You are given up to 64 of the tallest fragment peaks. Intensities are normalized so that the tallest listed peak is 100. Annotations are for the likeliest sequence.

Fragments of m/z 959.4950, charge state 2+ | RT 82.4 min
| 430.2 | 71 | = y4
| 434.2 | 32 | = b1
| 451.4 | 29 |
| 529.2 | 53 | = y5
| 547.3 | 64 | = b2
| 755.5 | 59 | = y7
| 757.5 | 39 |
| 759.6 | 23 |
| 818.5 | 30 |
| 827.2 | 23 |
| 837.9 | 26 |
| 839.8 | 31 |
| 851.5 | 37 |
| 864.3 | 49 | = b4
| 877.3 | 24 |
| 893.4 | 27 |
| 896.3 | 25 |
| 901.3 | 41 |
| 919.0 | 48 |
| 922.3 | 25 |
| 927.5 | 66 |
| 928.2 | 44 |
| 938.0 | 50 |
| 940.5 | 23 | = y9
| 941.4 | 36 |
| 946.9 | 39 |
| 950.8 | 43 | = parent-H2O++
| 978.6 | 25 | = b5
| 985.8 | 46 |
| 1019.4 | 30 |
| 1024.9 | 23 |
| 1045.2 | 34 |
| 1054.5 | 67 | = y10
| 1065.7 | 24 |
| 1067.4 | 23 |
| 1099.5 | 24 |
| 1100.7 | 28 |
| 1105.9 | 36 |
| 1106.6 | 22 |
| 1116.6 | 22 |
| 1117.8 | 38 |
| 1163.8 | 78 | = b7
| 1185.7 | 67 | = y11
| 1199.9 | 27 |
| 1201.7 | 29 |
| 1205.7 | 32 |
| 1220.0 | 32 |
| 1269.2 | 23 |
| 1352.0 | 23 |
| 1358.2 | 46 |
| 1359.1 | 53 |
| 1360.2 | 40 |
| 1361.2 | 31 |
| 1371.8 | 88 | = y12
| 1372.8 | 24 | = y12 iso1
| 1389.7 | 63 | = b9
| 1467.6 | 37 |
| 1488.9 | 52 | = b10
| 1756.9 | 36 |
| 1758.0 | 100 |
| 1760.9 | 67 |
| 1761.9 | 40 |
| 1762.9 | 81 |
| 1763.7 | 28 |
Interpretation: (+304.21)-EIWMNGQPEVPGTR
Estimated probability: 0.99
Formula: C78[13C]7H133N21[15N]2O25S | Error: +0.8 ppm | Matched intensity: 33% | Cleavages seen: 8 of 13 | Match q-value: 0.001 | Species: Mus musculus | Order not shown by the fragments: G6-Q7, P8-E9, P11-R14

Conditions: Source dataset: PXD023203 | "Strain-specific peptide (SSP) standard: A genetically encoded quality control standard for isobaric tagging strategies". organism=Mus musculus. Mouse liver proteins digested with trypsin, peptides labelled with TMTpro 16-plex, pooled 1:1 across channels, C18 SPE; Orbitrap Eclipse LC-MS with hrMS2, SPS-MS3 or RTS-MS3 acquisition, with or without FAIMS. Conditions of this sample: material: liver; mixed channels: liver from 8 mouse strains (129S1/SvImJ, A/J, C57BL/6J, CAST/EiJ, NOD/ShiLtJ, NZO/HlLtJ, PWK/PhJ, WSB/EiJ). The sample was digested using trypsin. These are CID spectra acquired on Orbitrap Eclipse. Fragment tolerance: 0.5 m/z.